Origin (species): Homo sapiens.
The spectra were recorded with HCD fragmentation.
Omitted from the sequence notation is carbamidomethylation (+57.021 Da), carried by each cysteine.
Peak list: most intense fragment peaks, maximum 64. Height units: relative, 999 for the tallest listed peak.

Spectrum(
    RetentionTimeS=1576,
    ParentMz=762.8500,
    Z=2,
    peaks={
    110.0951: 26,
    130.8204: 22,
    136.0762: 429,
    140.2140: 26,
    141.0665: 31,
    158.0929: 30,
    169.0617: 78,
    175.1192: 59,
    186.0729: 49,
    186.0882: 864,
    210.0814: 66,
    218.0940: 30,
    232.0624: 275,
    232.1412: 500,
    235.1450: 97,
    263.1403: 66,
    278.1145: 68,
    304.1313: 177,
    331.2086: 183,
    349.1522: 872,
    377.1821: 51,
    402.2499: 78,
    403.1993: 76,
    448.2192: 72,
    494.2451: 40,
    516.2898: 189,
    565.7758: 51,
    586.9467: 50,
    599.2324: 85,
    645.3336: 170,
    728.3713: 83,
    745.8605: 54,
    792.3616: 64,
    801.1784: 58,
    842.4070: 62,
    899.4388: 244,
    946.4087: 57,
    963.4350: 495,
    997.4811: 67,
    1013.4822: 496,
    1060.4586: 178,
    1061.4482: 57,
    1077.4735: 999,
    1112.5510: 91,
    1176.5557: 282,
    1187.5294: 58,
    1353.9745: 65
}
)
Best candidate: ANYVNGNM[+15.9949]ENAVGR
Conf.: 0.99
PTMs: oxidation on M8; Formula: C61H97N21O23S; Precursor mass error: +4.4 ppm; Share of listed intensity explained: 83%; Bonds covered: 11 of 13; From protein: Neprilysin (MME, P08473); Protein positions: 412-425; Protein's organism: Homo sapiens; Observed mass: 1523.685 Da; Stretches of unproven order: A1-N2, G6-N7
Annotated peaks: 136.0762 [Imm-Y]; 158.0929 [a2+]; 169.0617 [b2-NH3+]; 175.1192 [y1+]; 186.0882 [b2+]; 232.1412 [y2+]; 235.1450 [internal YV-CO]; 263.1403 [internal YV]; 278.1145 [internal NY]; 331.2086 [y3+]; 349.1522 [b3+]; 377.1821 [internal NYV]; 402.2499 [y4+]; 448.2192 [b4+]; 516.2898 [y5+]; 645.3336 [y6+]; 728.3713 [y7-CH4SO+]; 792.3616 [y7+]; 899.4388 [y9-CH4SO+]; 946.4087 [y9-NH3+]; 963.4350 [y9+]; 1013.4822 [y10-CH4SO+]; 1060.4586 [y10-NH3+]; 1077.4735 [y10+]; 1112.5510 [y11-CH4SO+]; 1176.5557 [y11+]